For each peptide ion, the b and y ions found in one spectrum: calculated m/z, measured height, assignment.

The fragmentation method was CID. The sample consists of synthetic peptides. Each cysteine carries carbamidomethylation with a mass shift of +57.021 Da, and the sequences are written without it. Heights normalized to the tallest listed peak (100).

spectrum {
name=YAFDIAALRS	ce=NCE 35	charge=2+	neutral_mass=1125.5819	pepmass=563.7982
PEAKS
(235.1077, 8) <b2>
(262.1510, 7) <y2>
(375.2350, 7) <y3>
(382.1761, 3) <b3>
(446.2722, 16) <y4>
(497.2031, 16) <b4>
(511.2769, 100) <b9++>
(517.3093, 30) <y5>
(610.2871, 14) <b5>
(630.3933, 8) <y6>
(681.3243, 8) <b6>
(745.4203, 12) <y7>
(752.3614, 5) <b7>
(865.4454, 8) <b8>
(892.4887, 21) <y8>
(963.5258, 1) <y9>
}

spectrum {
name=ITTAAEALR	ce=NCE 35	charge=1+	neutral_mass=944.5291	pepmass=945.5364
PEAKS
(288.2030, 4) <y2>
(359.2401, 100) <y3>
(387.2238, 3) <b4>
(458.2609, 11) <b5>
(488.2827, 10) <y4>
(559.3198, 20) <y5>
(587.3035, 19) <b6>
(630.3569, 37) <y6>
(658.3406, 38) <b7>
(731.4046, 36) <y7>
(771.4247, 29) <b8>
(832.4523, 11) <y8>
}

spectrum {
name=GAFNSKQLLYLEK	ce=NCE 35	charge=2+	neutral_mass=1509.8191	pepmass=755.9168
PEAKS
(276.1554, 14) <y2>
(389.2395, 32) <y3>
(390.1772, 8) <b4>
(423.7271, 3) <b8++>
(477.2092, 5) <b5>
(517.8159, 1) <y8++>
(552.3028, 100) <y4>
(561.3319, 2) <y9++>
(561.8007, 2) <b10++>
(605.3042, 18) <b6>
(618.3428, 37) <b11++>
(665.3868, 46) <y5>
(682.8641, 17) <b12++>
(691.8876, 56) <y11++>
(727.4061, 25) <y12++>
(733.3628, 14) <b7>
(778.4709, 30) <y6>
(846.4468, 22) <b8>
(906.5295, 47) <y7>
(959.5309, 54) <b9>
(1121.6565, 1) <y9>
(1122.5942, 31) <b10>
(1235.6995, 34) <y10>
(1364.7208, 17) <b12>
(1382.7678, 2) <y11>
}

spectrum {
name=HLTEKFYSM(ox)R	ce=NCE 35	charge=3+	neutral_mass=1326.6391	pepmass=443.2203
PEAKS
(175.1190, 3) <y1>
(251.1503, 52) <b2>
(322.1544, 3) <y2>
(352.1979, 10) <b3>
(360.1627, 45) <y5++>
(378.7056, 52) <b6++>
(409.1864, 58) <y3>
(424.2102, 19) <y6++>
(460.2372, 10) <b7++>
(481.2405, 26) <b4>
(488.7315, 6) <y7++>
(539.2553, 100) <y8++>
(572.2497, 81) <y4>
(595.7974, 68) <y9++>
(609.3355, 45) <b5>
(719.3181, 32) <y5>
}

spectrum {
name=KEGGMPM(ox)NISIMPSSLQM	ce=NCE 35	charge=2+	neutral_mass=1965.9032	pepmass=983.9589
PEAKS
(391.2010, 2) <y3>
(478.2330, 2) <y4>
(503.2282, 12) <b5>
(565.2650, 1) <y5>
(662.3178, 78) <y6>
(745.3460, 1) <b14++>
(747.3164, 4) <b7>
(788.8621, 3) <b15++>
(793.3583, 63) <y7>
(845.4041, 10) <b16++>
(861.3593, 5) <b8>
(906.4423, 4) <y8>
(909.4333, 33) <b17++>
(974.4434, 29) <b9>
(993.4744, 5) <y9>
(1061.4755, 6) <b10>
(1106.5585, 3) <y10>
(1174.5594, 60) <b11>
(1220.6013, 2) <y11>
(1305.6000, 100) <b12>
(1402.6527, 1) <b13>
(1464.6896, 16) <y13>
(1489.6848, 3) <b14>
(1576.7168, 3) <b15>
(1689.8009, 12) <b16>
(1709.7729, 1) <y16>
}

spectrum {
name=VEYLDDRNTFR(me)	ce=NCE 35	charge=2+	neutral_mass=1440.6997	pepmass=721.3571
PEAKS
(229.1183, 4) <b2>
(336.2030, 3) <y2>
(354.2010, 38) <y5++>
(392.1816, 8) <b3>
(411.7145, 52) <y6++>
(437.2507, 3) <y3>
(469.2279, 4) <y7++>
(503.2354, 1) <b8++>
(505.2657, 1) <b4>
(525.7700, 4) <y8++>
(551.2936, 11) <y4>
(553.7593, 2) <b9++>
(607.3016, 100) <y9++>
(620.2926, 2) <b5>
(627.2935, 2) <b10++>
(671.8229, 2) <y10++>
(707.3947, 13) <y5>
(735.3196, 2) <b6>
(822.4217, 3) <y6>
(891.4207, 4) <b7>
(937.4486, 1) <y7>
(1005.4636, 2) <b8>
(1106.5112, 4) <b9>
(1253.5797, 14) <b10>
}

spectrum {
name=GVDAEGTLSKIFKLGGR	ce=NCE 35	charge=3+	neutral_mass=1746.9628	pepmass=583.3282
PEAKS
(175.1190, 1) <y1>
(272.1241, 6) <b3>
(289.1619, 4) <y3>
(339.2083, 2) <y6++>
(343.1612, 3) <b4>
(395.7503, 2) <y7++>
(402.2459, 8) <y4>
(459.7978, 1) <y8++>
(472.2038, 4) <b5>
(479.7456, 1) <b10++>
(503.3138, 6) <y9++>
(529.2253, 2) <b6>
(530.3409, 6) <y5>
(536.2877, 1) <b11++>
(559.8558, 11) <y10++>
(609.8219, 5) <b12++>
(630.2729, 7) <b7>
(638.8904, 56) <y12++>
(673.8694, 1) <b13++>
(677.4093, 5) <y6>
(703.4117, 37) <y13++>
(730.4114, 7) <b14++>
(738.9303, 29) <y14++>
(743.3570, 2) <b8>
(787.4329, 8) <b16++>
(790.4934, 3) <y7>
(796.4437, 100) <y15++>
(830.3890, 2) <b9>
(958.4840, 1) <b10>
(1071.5681, 2) <b11>
(1218.6365, 1) <b12>
(1219.7521, 1) <y11>
}

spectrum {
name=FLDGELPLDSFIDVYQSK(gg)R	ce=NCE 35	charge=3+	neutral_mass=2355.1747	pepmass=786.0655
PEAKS
(261.1598, 9) <b2>
(376.1867, 8) <b3>
(398.2090, 2) <y5++>
(417.2568, 3) <y2>
(433.2082, 1) <b4>
(447.7432, 2) <y6++>
(504.2889, 10) <y3>
(505.2567, 4) <y7++>
(562.2507, 14) <b5>
(632.3475, 11) <y4>
(635.3329, 1) <y9++>
(675.3348, 23) <b6>
(678.8489, 3) <y10++>
(736.3624, 3) <y11++>
(772.3876, 1) <b7>
(795.4108, 15) <y5>
(841.4308, 100) <y13++>
(885.4716, 1) <b8>
(894.4792, 6) <y6>
(897.9729, 40) <y14++>
(962.4942, 5) <y15++>
(991.0049, 52) <y16++>
(1000.4986, 2) <b9>
(1009.5061, 10) <y7>
(1048.5184, 1) <y17++>
(1087.5306, 3) <b10>
(1105.0604, 6) <y18++>
(1122.5902, 4) <y8>
(1234.5990, 2) <b11>
(1356.6907, 3) <y10>
(1462.7101, 2) <b13>
}

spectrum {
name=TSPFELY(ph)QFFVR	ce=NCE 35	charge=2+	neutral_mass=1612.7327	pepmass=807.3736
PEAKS
(421.2558, 3) <y3>
(562.2507, 1) <b5>
(568.3242, 3) <y4>
(675.3348, 3) <b6>
(696.3828, 3) <y5>
(713.3338, 100) <y10++>
(756.8498, 2) <y11++>
(918.3645, 1) <b7>
(939.4124, 7) <y6>
(1046.4231, 1) <b8>
(1052.4965, 7) <y7>
(1181.5391, 2) <y8>
(1193.4915, 2) <b9>
(1328.6075, 1) <y9>
(1340.5599, 1) <b10>
(1439.6283, 2) <b11>
}

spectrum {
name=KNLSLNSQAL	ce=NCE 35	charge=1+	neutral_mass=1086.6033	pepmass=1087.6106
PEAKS
(356.2292, 2) <b3>
(443.2613, 3) <b4>
(532.2725, 2) <y5>
(556.3453, 15) <b5>
(645.3566, 4) <y6>
(670.3882, 12) <b6>
(732.3887, 4) <y7>
(757.4203, 16) <b7>
(845.4727, 8) <y8>
(885.4789, 49) <b8>
(956.5160, 100) <b9>
(959.5156, 11) <y9>
}

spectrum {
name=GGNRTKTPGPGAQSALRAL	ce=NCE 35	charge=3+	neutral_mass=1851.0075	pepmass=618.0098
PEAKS
(229.0931, 1) <b3>
(243.6246, 2) <b5++>
(307.6721, 1) <b6++>
(358.1959, 8) <b7++>
(359.2401, 10) <y3>
(379.7296, 4) <y7++>
(385.1942, 13) <b4>
(406.7223, 5) <b8++>
(415.2481, 2) <y8++>
(435.2330, 7) <b9++>
(443.7589, 3) <y9++>
(472.3242, 17) <y4>
(483.7594, 13) <b10++>
(486.2419, 12) <b5>
(492.2853, 65) <y10++>
(512.2701, 15) <b11++>
(520.7960, 10) <y11++>
(543.3613, 31) <y5>
(547.7887, 17) <b12++>
(569.3224, 100) <y12++>
(611.8180, 20) <b13++>
(614.3369, 2) <b6>
(630.3933, 46) <y6>
(655.3340, 7) <b14++>
(683.8937, 4) <y14++>
(690.8525, 11) <b15++>
(715.3846, 36) <b7>
(734.4175, 9) <y15++>
(747.3946, 11) <b16++>
(758.4519, 32) <y7>
(812.4373, 2) <b8>
(825.4451, 9) <b17++>
(829.4890, 19) <y8>
(860.9637, 20) <b18++>
(869.4588, 30) <b9>
(886.5105, 15) <y9>
(898.0003, 2) <y18++>
(966.5115, 2) <b10>
(983.5632, 13) <y10>
(1040.5847, 11) <y11>
(1094.5702, 2) <b12>
(1137.6375, 10) <y12>
}

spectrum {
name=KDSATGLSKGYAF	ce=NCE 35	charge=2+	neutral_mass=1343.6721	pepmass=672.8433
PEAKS
(237.1234, 5) <y2>
(244.1292, 13) <b2>
(331.1612, 1) <b3>
(380.6954, 5) <b8++>
(393.2133, 1) <y7++>
(402.1983, 12) <b4>
(444.7429, 4) <b9++>
(457.2082, 4) <y4>
(472.2478, 8) <y9++>
(503.2460, 15) <b5>
(507.7664, 28) <y10++>
(554.7853, 53) <b11++>
(560.2675, 12) <b6>
(585.3031, 19) <y5>
(590.3038, 100) <b12++>
(608.7958, 16) <y12++>
(760.3835, 26) <b8>
(785.4192, 7) <y7>
(842.4407, 32) <y8>
(888.4785, 40) <b9>
(943.4883, 30) <y9>
(945.5000, 10) <b10>
(1014.5255, 3) <y10>
(1101.5575, 34) <y11>
(1108.5634, 19) <b11>
(1216.5845, 37) <y12>
}